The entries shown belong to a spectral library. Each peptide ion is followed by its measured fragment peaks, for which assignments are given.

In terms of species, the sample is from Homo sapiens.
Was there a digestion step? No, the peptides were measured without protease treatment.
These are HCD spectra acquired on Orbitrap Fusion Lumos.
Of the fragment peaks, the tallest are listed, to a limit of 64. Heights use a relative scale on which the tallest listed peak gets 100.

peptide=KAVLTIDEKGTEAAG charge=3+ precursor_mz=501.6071
mz 115.086 intens 6.40 <AA-CO internal>
mz 120.080 intens 9.77
mz 129.102 intens 54.74
mz 136.075 intens 15.03
mz 143.081 intens 8.05 <AA internal>
mz 143.117 intens 4.78
mz 147.076 intens 56.54 <y2>
mz 159.076 intens 4.57 <GT internal>
mz 178.254 intens 100.00
mz 178.264 intens 55.96
mz 183.113 intens 4.68 <b2-NH3>
mz 183.149 intens 8.46
mz 197.165 intens 4.53
mz 200.139 intens 11.06 <b2>
mz 270.108 intens 6.77
mz 271.139 intens 7.47
mz 281.197 intens 6.05 <b3-H2O>
mz 299.207 intens 24.82 <b3>
mz 359.156 intens 4.96 <GTEA internal>
mz 384.297 intens 6.29 <a4>
mz 412.291 intens 41.60 <b4>
mz 416.213 intens 4.46 <EKGT internal>
mz 469.241 intens 4.86
mz 479.768 intens 4.97
mz 487.250 intens 15.05
mz 495.327 intens 24.27 <b5-H2O>
mz 496.522 intens 5.12
mz 513.339 intens 37.57 <b5>
mz 514.225 intens 4.45
mz 563.827 intens 4.87
mz 569.829 intens 9.63 <b11-H2O(2+)>
mz 578.832 intens 10.36 <b11(2+)>
mz 596.338 intens 4.52
mz 608.409 intens 9.71 <b6-H2O>
mz 616.293 intens 4.44 <y7-NH3>
mz 618.352 intens 4.84
mz 621.347 intens 5.21
mz 625.342 intens 7.18
mz 626.423 intens 32.86 <b6>
mz 629.354 intens 7.89
mz 634.350 intens 14.75 <b12-H2O(2+)>
mz 642.272 intens 4.87
mz 643.353 intens 43.58 <b12(2+)>
mz 655.869 intens 6.40
mz 656.365 intens 10.78
mz 660.281 intens 11.24
mz 660.859 intens 8.58
mz 664.874 intens 23.25
mz 669.866 intens 29.54 <b13-H2O(2+)>
mz 678.872 intens 34.96 <b13(2+)>
mz 713.310 intens 12.71
mz 731.320 intens 17.58
mz 741.450 intens 19.67 <b7>
mz 773.368 intens 6.26
mz 844.404 intens 9.74
mz 870.494 intens 21.62 <b8>
mz 874.418 intens 5.78
mz 877.387 intens 12.61 <y9>
mz 887.519 intens 19.56
mz 927.442 intens 6.02
mz 945.449 intens 12.59
mz 998.583 intens 10.49 <b9>
mz 1058.535 intens 8.71
mz 1157.603 intens 5.49
Conf.: high, 99%

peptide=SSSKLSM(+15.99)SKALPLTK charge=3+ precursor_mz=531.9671
mz 120.080 intens 8.47
mz 129.065 intens 2.66
mz 129.102 intens 39.04 <y1-H2O>
mz 130.050 intens 2.72
mz 130.086 intens 5.35 <y1-NH3>
mz 147.076 intens 9.41 <a2>
mz 147.113 intens 12.50 <y1>
mz 171.112 intens 3.00
mz 173.128 intens 2.47
mz 175.071 intens 5.82 <b2>
mz 178.252 intens 83.45
mz 178.262 intens 100.00
mz 187.144 intens 7.48
mz 201.123 intens 2.65
mz 215.139 intens 7.94
mz 216.133 intens 2.46
mz 248.124 intens 2.62
mz 248.160 intens 7.36 <y2>
mz 260.196 intens 2.77
mz 286.176 intens 2.36
mz 371.227 intens 7.49
mz 385.244 intens 2.83
mz 434.006 intens 2.60
mz 458.297 intens 9.27 <y4>
mz 461.243 intens 5.63
mz 473.947 intens 5.29 <y13(3+)>
mz 474.802 intens 2.44
mz 487.088 intens 2.46
mz 492.252 intens 2.40
mz 492.749 intens 2.49
mz 494.926 intens 6.73
mz 495.782 intens 5.72
mz 502.955 intens 3.12 <y14(3+)>
mz 503.291 intens 6.80
mz 505.301 intens 2.69
mz 510.636 intens 15.32 <precursor-CH4SO(3+)>
mz 511.291 intens 2.76
mz 512.671 intens 2.42
mz 513.272 intens 2.71
mz 513.733 intens 2.45
mz 513.790 intens 3.06
mz 517.282 intens 2.59
mz 517.848 intens 3.05
mz 521.538 intens 30.32
mz 521.786 intens 23.63
mz 523.531 intens 2.75
mz 525.964 intens 10.48 <precursor-H2O(3+)>
mz 526.627 intens 7.81
mz 546.309 intens 7.73 <y10(2+)>
mz 550.749 intens 5.31
mz 602.853 intens 11.21 <y11(2+)>
mz 608.820 intens 2.76 <b12-NH3(2+)>
mz 609.315 intens 5.68
mz 617.834 intens 2.43
mz 622.000 intens 2.35
mz 628.343 intens 2.83
mz 641.268 intens 2.52
mz 642.419 intens 8.15 <y6>
mz 659.360 intens 6.71
mz 691.359 intens 27.71
mz 709.886 intens 6.59
mz 710.418 intens 12.12 <y13(2+)>
mz 733.378 intens 2.93
mz 741.886 intens 16.39
Conf.: high, 99%